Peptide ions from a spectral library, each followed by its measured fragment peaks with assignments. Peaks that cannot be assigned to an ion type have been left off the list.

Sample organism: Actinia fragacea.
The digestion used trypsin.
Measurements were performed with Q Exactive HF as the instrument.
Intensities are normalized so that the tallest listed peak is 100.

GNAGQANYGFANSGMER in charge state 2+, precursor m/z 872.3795
101.071 10 imm. Q
136.076 6 imm. Y
172.071 20 b2
175.118 20 y1
243.108 10 b3
257.123 15 internal-AGQ
283.102 18 b4-NH3
411.160 10 b5-NH3
482.197 13 b6-NH3
492.220 17 y4
579.254 11 y5
693.293 18 y6
759.296 8 b8-NH3
764.332 36 y7
911.399 23 y8
968.422 100 y9
1114.462 9 y10-NH3
1131.487 46 y10
1245.525 60 y11
1316.564 53 y12
1501.648 15 y14
Certainty: 99%